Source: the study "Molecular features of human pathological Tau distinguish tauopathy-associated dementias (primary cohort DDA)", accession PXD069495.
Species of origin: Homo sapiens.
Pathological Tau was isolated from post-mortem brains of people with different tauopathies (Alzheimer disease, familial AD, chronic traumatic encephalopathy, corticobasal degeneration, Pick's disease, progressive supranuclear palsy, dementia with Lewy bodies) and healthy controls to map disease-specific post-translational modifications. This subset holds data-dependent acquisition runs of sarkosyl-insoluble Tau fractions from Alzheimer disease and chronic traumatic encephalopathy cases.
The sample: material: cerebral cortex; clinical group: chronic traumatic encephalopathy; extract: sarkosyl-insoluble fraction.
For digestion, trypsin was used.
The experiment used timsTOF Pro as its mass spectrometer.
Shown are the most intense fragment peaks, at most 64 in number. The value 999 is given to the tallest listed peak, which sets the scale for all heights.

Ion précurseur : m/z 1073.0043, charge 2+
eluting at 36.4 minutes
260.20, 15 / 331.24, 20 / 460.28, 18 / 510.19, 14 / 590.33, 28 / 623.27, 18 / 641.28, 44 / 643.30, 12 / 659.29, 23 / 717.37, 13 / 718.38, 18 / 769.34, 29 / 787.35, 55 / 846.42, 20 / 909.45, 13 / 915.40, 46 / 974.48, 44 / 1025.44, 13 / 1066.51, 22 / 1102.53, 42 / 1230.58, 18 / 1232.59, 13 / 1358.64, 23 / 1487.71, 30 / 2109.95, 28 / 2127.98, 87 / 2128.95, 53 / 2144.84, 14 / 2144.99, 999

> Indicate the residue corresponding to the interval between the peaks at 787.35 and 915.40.
The observed gap, 128.05, agrees with the residue mass of glutamine (Q), 128.06.

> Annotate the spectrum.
{"y2+": 260.20, "y3+": 331.24, "y4+": 460.28, "y6+": 717.37, "y7+": 846.42, "y8+": 974.48, "y9+": 1102.53, "y10+": 1230.58, "y11+": 1358.64, "b6+": 659.29, "b7+": 787.35, "b8+": 915.40, "b6-H2O+": 641.28, "b7-H2O+": 769.34, "b9-H2O+": 1025.44, "precursor+": 2144.99}

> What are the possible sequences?
EAEESLQQQQQEQEEALK [secure, 99%]

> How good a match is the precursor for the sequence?
The calculated m/z comes out at 1073.0007, for an error of +3.3 ppm.

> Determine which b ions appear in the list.
b6, b7 and b8.